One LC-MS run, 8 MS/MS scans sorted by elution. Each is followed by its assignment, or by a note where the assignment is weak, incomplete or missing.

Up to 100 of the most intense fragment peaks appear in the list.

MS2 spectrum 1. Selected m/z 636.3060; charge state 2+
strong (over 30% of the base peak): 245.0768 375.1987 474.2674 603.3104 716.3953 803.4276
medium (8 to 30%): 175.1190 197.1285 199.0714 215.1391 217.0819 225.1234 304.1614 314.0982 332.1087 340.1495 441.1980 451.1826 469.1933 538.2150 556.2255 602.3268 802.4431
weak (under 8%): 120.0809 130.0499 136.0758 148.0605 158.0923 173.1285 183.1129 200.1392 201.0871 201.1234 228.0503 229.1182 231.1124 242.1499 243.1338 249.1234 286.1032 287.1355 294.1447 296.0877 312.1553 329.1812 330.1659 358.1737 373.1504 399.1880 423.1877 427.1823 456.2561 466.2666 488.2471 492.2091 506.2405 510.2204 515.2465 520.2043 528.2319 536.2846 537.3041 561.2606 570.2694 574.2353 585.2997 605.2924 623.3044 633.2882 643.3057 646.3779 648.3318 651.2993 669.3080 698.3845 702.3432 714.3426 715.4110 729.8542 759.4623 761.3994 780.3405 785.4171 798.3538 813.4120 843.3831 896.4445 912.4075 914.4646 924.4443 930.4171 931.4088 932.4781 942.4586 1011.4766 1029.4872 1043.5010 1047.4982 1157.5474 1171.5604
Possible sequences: unidentified

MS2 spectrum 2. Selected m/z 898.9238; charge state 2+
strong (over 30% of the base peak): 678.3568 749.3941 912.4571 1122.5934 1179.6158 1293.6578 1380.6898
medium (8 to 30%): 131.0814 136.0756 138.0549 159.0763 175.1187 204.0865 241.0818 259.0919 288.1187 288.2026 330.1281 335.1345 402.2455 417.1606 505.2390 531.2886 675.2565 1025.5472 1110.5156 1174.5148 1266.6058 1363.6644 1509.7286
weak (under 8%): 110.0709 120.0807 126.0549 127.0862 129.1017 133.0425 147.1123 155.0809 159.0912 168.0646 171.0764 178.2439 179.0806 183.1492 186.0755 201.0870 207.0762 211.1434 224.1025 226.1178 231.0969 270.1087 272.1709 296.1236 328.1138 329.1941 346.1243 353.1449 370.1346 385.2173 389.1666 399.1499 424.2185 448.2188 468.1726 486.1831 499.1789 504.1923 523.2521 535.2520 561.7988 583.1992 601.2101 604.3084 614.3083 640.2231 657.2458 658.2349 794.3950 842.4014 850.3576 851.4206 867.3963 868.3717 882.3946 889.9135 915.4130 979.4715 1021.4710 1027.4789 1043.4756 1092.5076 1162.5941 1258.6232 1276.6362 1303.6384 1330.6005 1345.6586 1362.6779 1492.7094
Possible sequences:
  SAEESNGPIYAFENLR: confident, 99%
Fragment annotation: 120.0807 = immonium F | 127.0862 = internal-GP-CO | 131.0814 = a2 | 136.0756 = immonium Y | 155.0809 = internal-GP | 159.0763 = b2 | 175.1187 = y1 | 183.1492 = internal-PI-CO | 201.0870 = internal-AE | 211.1434 = internal-PI | 231.0969 = internal-EE-CO | 241.0818 = internal-EE-H2O | 259.0919 = internal-EE | 270.1087 = b3-H2O | 288.1187 = b3 | 288.2026 = y2 | 328.1138 = internal-EES-H2O | 330.1281 = internal-AEE | 346.1243 = internal-EES | 385.2173 = y3-NH3 | 389.1666 = a4 | 399.1499 = b4-H2O | 402.2455 = y3 | 417.1606 = b4 | 486.1831 = b5-H2O | 504.1923 = b5 | 531.2886 = y4 | 561.7988 = y9++ | 601.2101 = b6-NH3 | 657.2458 = b7-H2O | 658.2349 = b7-NH3 | 675.2565 = b7 | 678.3568 = y5 | 749.3941 = y6 | 868.3717 = b9-NH3 | 889.9135 = precursor-H2O++ | 912.4571 = y7 | 1025.5472 = y8 | 1122.5934 = y9 | 1162.5941 = y10-NH3 | 1179.6158 = y10 | 1276.6362 = y11-NH3 | 1293.6578 = y11 | 1362.6779 = y12-H2O | 1363.6644 = y12-NH3 | 1380.6898 = y12 | 1492.7094 = y13-NH3 | 1509.7286 = y13

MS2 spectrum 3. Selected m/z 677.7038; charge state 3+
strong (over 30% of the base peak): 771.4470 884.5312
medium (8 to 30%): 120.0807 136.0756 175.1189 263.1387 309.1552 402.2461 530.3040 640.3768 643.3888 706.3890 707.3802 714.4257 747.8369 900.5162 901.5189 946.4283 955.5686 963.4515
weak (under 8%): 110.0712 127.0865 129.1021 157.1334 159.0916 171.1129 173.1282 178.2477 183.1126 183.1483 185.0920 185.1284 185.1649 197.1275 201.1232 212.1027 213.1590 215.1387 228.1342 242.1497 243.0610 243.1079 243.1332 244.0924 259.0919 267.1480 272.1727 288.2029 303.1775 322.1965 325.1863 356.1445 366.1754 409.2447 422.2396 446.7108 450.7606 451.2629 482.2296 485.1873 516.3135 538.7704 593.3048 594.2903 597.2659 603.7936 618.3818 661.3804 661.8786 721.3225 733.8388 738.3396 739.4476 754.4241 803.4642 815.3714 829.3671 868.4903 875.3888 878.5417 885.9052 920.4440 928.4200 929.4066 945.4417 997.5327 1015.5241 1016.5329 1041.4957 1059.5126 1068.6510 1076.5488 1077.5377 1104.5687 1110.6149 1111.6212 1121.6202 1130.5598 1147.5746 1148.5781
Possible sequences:
  LNTYNDK[+43.0058]ALALGALQNIR: fairly confident, 90%
Fragment annotation: 136.0756 = immonium Y | 157.1334 = internal-AL-CO | 171.1129 = internal-LG | 175.1189 = y1 | 185.1284 = internal-AL | 228.1342 = b2 | 242.1497 = internal-LQ | 243.1079 = internal-QN | 288.2029 = y2 | 322.1965 = y5++ | 402.2461 = y3 | 446.7108 = b7++ | 482.2296 = b8++ | 530.3040 = y4 | 538.7704 = b9++ | 643.3888 = y5 | 714.4257 = y6 | 754.4241 = y7-NH3 | 771.4470 = y7 | 875.3888 = b7-NH3 | 884.5312 = y8 | 945.4417 = b8-H2O | 946.4283 = b8-NH3 | 955.5686 = y9 | 963.4515 = b8 | 1059.5126 = b9-NH3 | 1068.6510 = y10 | 1147.5746 = b10 | 1148.5781 = b10 isotope

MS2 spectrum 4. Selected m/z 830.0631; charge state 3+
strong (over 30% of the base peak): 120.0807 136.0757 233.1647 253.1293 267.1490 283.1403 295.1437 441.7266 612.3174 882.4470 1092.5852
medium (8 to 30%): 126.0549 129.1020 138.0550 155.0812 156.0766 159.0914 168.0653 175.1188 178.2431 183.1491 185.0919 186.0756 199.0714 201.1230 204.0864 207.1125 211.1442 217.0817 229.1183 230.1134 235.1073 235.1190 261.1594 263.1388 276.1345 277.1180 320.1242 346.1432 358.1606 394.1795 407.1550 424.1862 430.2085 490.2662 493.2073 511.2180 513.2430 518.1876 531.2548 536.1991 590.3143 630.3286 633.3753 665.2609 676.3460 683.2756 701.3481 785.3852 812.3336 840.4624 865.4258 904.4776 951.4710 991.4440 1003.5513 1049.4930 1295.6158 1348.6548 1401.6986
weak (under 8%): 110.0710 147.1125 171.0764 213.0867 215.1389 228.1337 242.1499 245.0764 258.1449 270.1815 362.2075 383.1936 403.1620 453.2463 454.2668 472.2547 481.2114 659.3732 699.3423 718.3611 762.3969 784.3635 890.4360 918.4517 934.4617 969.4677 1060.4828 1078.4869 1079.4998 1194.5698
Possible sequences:
  FITQWGEESSGSSPLPGQFTVPH: confident, 99%
Fragment annotation: 110.0710 = immonium H | 120.0807 = immonium F | 156.0766 = y1 | 159.0914 = immonium W | 233.1647 = a2 | 235.1190 = y2-H2O | 253.1293 = y2 | 261.1594 = b2 | 283.1403 = internal-PGQ | 362.2075 = b3 | 430.2085 = internal-PGQF | 441.7266 = y8++ | 453.2463 = y4 | 472.2547 = b4-H2O | 490.2662 = b4 | 531.2548 = internal-PGQFT | 590.3143 = y11++ | 630.3286 = internal-PGQFTV | 676.3460 = b5 | 865.4258 = y8-NH3 | 882.4470 = y8 | 991.4440 = b8 | 1060.4828 = b9-H2O | 1078.4869 = b9 | 1079.4998 = b9 isotope | 1092.5852 = y10

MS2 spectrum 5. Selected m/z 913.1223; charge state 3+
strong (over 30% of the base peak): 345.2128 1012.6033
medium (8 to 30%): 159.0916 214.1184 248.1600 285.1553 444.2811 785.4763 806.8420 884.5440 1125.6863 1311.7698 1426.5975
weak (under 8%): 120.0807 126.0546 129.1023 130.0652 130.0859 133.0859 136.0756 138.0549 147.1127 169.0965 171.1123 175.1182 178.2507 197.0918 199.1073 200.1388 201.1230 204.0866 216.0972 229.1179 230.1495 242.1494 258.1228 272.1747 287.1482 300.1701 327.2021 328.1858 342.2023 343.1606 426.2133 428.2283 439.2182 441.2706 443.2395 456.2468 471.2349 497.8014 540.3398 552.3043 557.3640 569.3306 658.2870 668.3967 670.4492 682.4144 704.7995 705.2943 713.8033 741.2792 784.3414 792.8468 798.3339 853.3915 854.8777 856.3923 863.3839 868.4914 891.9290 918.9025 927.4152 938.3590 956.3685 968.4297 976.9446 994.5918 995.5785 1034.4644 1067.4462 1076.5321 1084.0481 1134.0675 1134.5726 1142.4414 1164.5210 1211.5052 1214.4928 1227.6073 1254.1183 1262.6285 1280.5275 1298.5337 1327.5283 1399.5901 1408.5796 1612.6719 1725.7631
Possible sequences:
  VNAWTSGHN[+0.9840]DQSQWLQVDLLVPTK: fairly confident, 85%
  VNAWTSGHNDQ[+0.9840]SQWLQVDLLVPTK: doubtful, 10%
These differ only in where the modification sits.
Fragment annotation (best match): 129.1023 = y1-H2O | 130.0859 = y1-NH3 | 147.1127 = y1 | 159.0916 = immonium W | 171.1123 = internal-PT-CO | 197.0918 = b2-NH3 | 199.1073 = internal-PT | 201.1230 = internal-DL-CO | 214.1184 = b2 | 216.0972 = internal-QS | 229.1179 = internal-DL | 230.1495 = y2-H2O | 242.1494 = internal-LQ | 248.1600 = y2 | 258.1228 = internal-AW | 272.1747 = internal-WL-CO | 285.1553 = b3 | 300.1701 = internal-WL | 327.2021 = y3-H2O | 328.1858 = y3-NH3 | 342.2023 = internal-DLL | 343.1606 = internal-QVD | 345.2128 = y3 | 428.2283 = internal-QWL | 441.2706 = internal-VDLL | 443.2395 = a4 | 444.2811 = y4 | 456.2468 = internal-LQVD | 471.2349 = b4 | 497.8014 = y9-H2O++ | 540.3398 = y5-NH3 | 557.3640 = y5 | 670.4492 = y6 | 704.7995 = b13-H2O++ | 705.2943 = b13-NH3++ | 713.8033 = b13++ | 785.4763 = y7 | 798.3339 = b14-NH3++ | 806.8420 = b14++ | 853.3915 = b8 | 854.8777 = b15-NH3++ | 863.3839 = b15++ | 884.5440 = y8 | 918.9025 = b16-NH3++ | 927.4152 = b16++ | 968.4297 = b9 | 976.9446 = b17++ | 994.5918 = y9-H2O | 995.5785 = y9-NH3 | 1012.6033 = y9 | 1034.4644 = b18++ | 1125.6863 = y10 | 1134.0675 = y20++ | 1134.5726 = y20++ isotope | 1211.5052 = b11 | 1254.1183 = y22-NH3++ | 1262.6285 = y22++ | 1280.5275 = b12-H2O | 1298.5337 = b12 | 1311.7698 = y11 | 1408.5796 = b13-H2O | 1426.5975 = b13 | 1612.6719 = b14 | 1725.7631 = b15

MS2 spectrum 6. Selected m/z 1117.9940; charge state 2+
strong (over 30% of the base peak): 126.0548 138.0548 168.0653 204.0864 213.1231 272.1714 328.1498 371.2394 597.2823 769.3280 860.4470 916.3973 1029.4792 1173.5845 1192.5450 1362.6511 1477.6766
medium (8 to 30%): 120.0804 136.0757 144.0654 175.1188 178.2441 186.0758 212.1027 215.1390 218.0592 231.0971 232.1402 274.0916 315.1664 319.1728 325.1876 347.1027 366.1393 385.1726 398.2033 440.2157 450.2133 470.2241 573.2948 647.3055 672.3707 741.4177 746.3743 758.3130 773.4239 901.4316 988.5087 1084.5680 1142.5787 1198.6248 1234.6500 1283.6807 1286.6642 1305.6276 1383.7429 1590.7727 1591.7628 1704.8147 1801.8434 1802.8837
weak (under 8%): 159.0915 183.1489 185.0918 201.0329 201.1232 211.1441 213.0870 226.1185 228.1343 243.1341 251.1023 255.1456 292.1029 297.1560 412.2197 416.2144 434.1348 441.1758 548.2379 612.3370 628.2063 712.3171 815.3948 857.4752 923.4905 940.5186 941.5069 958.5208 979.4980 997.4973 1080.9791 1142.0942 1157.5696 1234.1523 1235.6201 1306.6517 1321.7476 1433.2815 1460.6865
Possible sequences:
  GC[+57.0215]ESPNLN[+0.9840]GLYIFGDFMSGR: confident, 99%
Fragment annotation: 120.0804 = immonium F | 136.0757 = immonium Y | 175.1188 = y1 | 218.0592 = b2 | 232.1402 = y2 | 319.1728 = y3 | 325.1876 = internal-PNL | 347.1027 = b3 | 412.2197 = internal-SPNL | 434.1348 = b4 | 440.2157 = internal-PNLN[+0.9840] | 450.2133 = y4 | 597.2823 = y5 | 628.2063 = b6-NH3 | 758.3130 = b7 | 769.3280 = y7 | 901.4316 = y16++ | 916.3973 = y8 | 1029.4792 = y9 | 1080.9791 = y19-NH3++ | 1192.5450 = y10 | 1305.6276 = y11 | 1362.6511 = y12 | 1477.6766 = y13 | 1590.7727 = y14 | 1591.7628 = y14 isotope | 1704.8147 = y15 | 1801.8434 = y16

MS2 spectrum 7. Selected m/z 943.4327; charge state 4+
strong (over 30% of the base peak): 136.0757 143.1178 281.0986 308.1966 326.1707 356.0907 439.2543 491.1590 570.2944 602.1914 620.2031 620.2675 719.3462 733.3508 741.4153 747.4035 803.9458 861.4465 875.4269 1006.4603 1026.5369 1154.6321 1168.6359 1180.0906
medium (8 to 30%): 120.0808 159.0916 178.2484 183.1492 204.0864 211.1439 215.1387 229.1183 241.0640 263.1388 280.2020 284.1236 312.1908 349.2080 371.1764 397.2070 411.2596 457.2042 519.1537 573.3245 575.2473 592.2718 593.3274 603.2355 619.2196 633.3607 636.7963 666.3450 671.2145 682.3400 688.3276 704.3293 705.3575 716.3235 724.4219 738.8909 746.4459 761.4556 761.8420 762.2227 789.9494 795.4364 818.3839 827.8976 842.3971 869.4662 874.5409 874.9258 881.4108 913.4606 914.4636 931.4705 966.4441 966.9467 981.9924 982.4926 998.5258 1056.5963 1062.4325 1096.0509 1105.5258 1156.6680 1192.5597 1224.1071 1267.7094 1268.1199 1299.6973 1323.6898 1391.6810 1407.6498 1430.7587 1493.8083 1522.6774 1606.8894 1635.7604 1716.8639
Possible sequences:
  C[+39.9949]PDYTC[+57.0215]PITFSSPADITILLDGSASVGSHNFDTTK: tentative, 40%
Fragment annotation: 120.0808 = immonium F | 136.0757 = immonium Y | 241.0640 = b2 | 284.1236 = internal-PAD | 312.1908 = internal-PIT | 349.2080 = y3 | 356.0907 = b3 | 371.1764 = internal-C[+57.0215]PI | 397.2070 = internal-PADI | 491.1590 = a4 | 519.1537 = b4 | 602.1914 = b5-H2O | 620.2031 = b5 | 704.3293 = y14++ | 761.8420 = y15++ | 762.2227 = b6-H2O | 818.3839 = y16++ | 874.9258 = y17++ | 875.4269 = y17++ isotope | 931.4705 = y18++ | 981.9924 = y19++ | 982.4926 = y19++ isotope | 1006.4603 = y9 | 1096.0509 = y21++ | 1105.5258 = y10 | 1180.0906 = y23++ | 1192.5597 = y11 | 1407.6498 = y14 | 1522.6774 = y15 | 1635.7604 = y16

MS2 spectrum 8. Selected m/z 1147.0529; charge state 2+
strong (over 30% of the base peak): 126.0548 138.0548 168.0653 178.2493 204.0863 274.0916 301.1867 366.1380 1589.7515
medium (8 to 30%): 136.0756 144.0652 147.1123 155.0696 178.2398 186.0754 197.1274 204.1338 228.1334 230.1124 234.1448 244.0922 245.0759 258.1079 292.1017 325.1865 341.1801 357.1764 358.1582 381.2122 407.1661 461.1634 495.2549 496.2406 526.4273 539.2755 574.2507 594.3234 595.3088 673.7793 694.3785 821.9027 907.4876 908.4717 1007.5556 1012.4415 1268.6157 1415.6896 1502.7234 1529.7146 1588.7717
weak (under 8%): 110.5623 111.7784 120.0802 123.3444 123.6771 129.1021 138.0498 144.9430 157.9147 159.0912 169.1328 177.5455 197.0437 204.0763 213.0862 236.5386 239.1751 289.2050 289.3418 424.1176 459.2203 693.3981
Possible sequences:
  INEFSISSFC[+57.0215]TVVDVVN[+0.9840]FSK: fairly confident, 95%
Fragment annotation: 120.0802 = immonium F | 129.1021 = y1-H2O | 147.1123 = y1 | 228.1334 = b2 | 234.1448 = y2 | 357.1764 = b3 | 381.2122 = y3 | 496.2406 = y4 | 574.2507 = b5-NH3 | 595.3088 = y5 | 694.3785 = y6 | 908.4717 = y8 | 1268.6157 = y11 | 1415.6896 = y12 | 1502.7234 = y13 | 1589.7515 = y14

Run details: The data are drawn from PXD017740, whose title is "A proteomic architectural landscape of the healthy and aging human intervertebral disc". Species sampled: Homo sapiens. Experimental condition: material: intervertebral disc; extract: 4M guanidine hydrochloride extract, tryptic peptides; fraction: high pH reversed-phase fraction 2. Digestion of the proteins employed trypsin. Setup: Orbitrap Fusion Lumos, HCD.